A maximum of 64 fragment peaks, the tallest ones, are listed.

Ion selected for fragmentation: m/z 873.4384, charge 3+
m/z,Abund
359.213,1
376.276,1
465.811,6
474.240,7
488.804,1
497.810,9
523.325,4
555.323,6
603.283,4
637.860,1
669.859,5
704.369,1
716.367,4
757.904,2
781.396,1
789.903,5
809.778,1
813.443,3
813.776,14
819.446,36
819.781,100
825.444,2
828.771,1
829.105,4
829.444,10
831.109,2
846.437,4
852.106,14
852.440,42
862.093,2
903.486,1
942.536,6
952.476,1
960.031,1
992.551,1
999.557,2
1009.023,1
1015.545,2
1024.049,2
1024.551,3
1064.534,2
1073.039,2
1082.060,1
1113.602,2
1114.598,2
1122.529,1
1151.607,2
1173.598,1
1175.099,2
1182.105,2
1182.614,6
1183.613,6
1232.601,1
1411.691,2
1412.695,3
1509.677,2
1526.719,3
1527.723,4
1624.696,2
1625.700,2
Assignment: [TMT6plex]-EDEILLGNS[Phospho]NDDNM[Oxidation]K[TMT6plex]K[TMT6plex]
ID confidence: 99%
Also possible: none
Modifications: a TMT 6/10/11-plex tag on the N-terminus, phosphorylation on S9, oxidation on M14, a TMT 6/10/11-plex tag on K15 and a TMT 6/10/11-plex tag on K16
Elemental formula: C98[13C]12H184N24[15N]3O41PS
Theoretical neutral mass: 2617.2915 Da
Precursor error: +0.7 ppm
Cleavages seen: 12 of 15
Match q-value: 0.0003
Organism: Plasmodium falciparum
Measured neutral mass: 2617.293 Da
Residues whose order the peaks leave open: N10-D11, N13-K15
Ions assigned: 852.106 = precursor-CH4SO+++, 829.444 = b5, 497.810 = y4++, 474.240 = b2, 942.536 = b6, 1183.613 = b9-H3PO4 isotope, 555.323 = y5++, 1182.614 = b9-H3PO4, 465.811 = y4-CH4SO++, 669.859 = y7++, 789.903 = y10-H3PO4++, 846.437 = y11-H3PO4++, 603.283 = b3, 716.367 = b4, 523.325 = y5-CH4SO++, 1527.723 = b12-H3PO4 isotope, 1024.551 = y14-H3PO4++ isotope, 1526.719 = b12-H3PO4, 1412.695 = b11-H3PO4 isotope, 1411.691 = b11-H3PO4, 1073.039 = y14++, 1064.534 = y14-NH3++, 1509.677 = b11, 1024.049 = y14-H3PO4++, 1625.700 = b12 isotope, 999.557 = b7, 1114.598 = b8 isotope, 1113.602 = b8, 1624.696 = b12, 376.276 = y1, 637.860 = y7-CH4SO++, 704.369 = y8-H3PO4++, 359.213 = b1

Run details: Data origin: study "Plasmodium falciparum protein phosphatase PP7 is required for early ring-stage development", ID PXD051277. The sample derives from Plasmodium falciparum 3D7. Conditions of this sample: strain: 3D7 DiCre PP7-HA:loxP; material: schizonts (saponin-lysed parasite pellet); medium: RPMI 1640 with Albumax II in human erythrocytes; extract: SMOAC phosphopeptide enrichment, basic reversed-phase fractionation; tmt channels: vehicle (DMSO) vs rapamycin-induced PP7 disruption, 5 each; fraction: fraction 4. The digesting enzyme was trypsin. Data were collected with CID fragmentation on Orbitrap Eclipse.